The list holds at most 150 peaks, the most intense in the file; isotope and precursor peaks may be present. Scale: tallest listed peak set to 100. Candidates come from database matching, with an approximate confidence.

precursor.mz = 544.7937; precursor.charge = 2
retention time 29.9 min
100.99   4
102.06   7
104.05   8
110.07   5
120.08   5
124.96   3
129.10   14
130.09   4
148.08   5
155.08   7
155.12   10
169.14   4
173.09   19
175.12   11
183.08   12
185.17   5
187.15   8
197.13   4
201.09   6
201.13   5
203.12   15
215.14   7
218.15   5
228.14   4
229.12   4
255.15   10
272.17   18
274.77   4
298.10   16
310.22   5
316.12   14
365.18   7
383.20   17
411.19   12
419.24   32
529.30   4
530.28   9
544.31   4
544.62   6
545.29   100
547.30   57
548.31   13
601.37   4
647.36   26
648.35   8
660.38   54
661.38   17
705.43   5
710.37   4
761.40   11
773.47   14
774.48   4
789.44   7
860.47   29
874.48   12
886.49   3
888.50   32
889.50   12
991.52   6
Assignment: EADLLQFPR [secure, 99%]
Modifications: none; Formula: C49H77N13O15; Monoisotopic mass: 1087.5662 Da; Precursor error: +6.1 ppm; Cleavages seen: 7 of 8; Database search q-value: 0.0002; Protein: Phosphoenolpyruvate synthase (C3Y92_01910, A0A4P6HTA3); Residues the ladder does not order: E1-A2
Annotated peaks:
102.06 a(1)
120.08 F immonium
173.09 a(2)
175.12 y(1)
183.08 b(2)-H2O
201.09 b(2)
201.13 internal DL-CO
229.12 internal DL
255.15 y(2)-NH3
272.17 y(2)
298.10 b(3)-H2O
316.12 b(3)
411.19 b(4)-H2O
419.24 y(3)
530.28 y(4)-NH3
547.30 y(4)
548.31 y(4) M+1
660.38 y(5)
773.47 y(6)
774.48 y(6) M+1
888.50 y(7)
889.50 y(7) M+1

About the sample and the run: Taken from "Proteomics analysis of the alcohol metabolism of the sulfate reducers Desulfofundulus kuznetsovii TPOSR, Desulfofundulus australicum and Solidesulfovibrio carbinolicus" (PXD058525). Recorded for this sample: material: cells; genotype: wild type; treatment: electron donor: ethanol; dose: 20 mM; medium: sulfate basal medium with cobalt and vitamin B12; time: mid-exponential phase. Digested with trypsin. Precursors were fragmented using HCD; instrument: Orbitrap Exploris 480.